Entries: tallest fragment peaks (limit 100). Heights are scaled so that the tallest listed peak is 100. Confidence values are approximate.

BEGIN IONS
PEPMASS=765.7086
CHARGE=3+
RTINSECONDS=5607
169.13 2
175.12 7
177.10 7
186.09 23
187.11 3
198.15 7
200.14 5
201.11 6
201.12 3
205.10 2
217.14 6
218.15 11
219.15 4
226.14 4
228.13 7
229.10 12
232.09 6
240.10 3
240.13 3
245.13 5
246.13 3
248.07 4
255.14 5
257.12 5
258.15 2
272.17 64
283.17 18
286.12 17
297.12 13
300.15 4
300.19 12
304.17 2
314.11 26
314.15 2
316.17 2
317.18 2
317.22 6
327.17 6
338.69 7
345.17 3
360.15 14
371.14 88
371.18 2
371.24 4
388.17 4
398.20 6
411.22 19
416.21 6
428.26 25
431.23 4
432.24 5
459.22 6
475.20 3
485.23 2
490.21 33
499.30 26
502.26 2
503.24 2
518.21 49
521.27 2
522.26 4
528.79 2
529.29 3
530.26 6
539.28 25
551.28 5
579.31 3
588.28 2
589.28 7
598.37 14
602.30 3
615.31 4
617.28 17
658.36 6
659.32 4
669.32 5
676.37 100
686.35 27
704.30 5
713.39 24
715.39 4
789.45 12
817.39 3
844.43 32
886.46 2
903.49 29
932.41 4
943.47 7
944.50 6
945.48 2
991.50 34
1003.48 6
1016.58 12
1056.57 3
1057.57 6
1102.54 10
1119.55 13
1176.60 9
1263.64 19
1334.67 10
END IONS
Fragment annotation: 218.15 -> y2 +AK, 317.22 -> y3 +V, 432.24 -> y4 +D, 579.31 -> y5 +F, 676.37 -> y6 +P, 338.69 -> y6^2, 789.45 -> y7 +I, 903.49 -> y8 +N, 1016.58 -> y9 +I, 1176.60 -> y10 +C[Carbamidomethyl], 1263.64 -> y11 +S, 1334.67 -> y12 +A, 991.50 -> y19^2, 314.11 -> b3 +C[Pyro-carbamidomethyl]GI, 371.14 -> b4 +G, 518.21 -> b5 +F, 617.28 -> b6 +V, 704.30 -> b7 +S, 200.14 -> y2-18, 201.12 -> y2-17, 300.19 -> y3-17, 658.36 -> y6-18, 886.46 -> y8-17, 659.32 -> y12-17^2, 286.12 -> a3, 490.21 -> a5, 589.28 -> a6, 177.10 -> internal GF-28, 187.11 -> internal VS, 205.10 -> internal GF, 228.13 -> internal IN, 232.09 -> internal SGS, 240.13 -> internal GSL-18, 245.13 -> internal PF, 248.07 -> internal SC[Carbamidomethyl], 258.15 -> internal GSL, 304.17 -> internal GFV, 345.17 -> internal SGSL, 360.15 -> internal PFD, 388.17 -> internal C[Carbamidomethyl]IN, 459.22 -> internal PFDV, 475.20 -> internal SC[Carbamidomethyl]IN, 530.26 -> internal PFDVA
Proposed peptide: C[Pyro-carbamidomethyl]GIGFVSGSLASC[Carbamidomethyl]INIPFDVAK (prob. 70%)
Observed mass: 2294.104 Da

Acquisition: organism=Psylliodes chrysocephalus. Recorded for this sample: material: whole body, adult females (pool of 4). Digestion was done with trypsin. The fragmentation method was HCD, and the measurements were made on Q Exactive.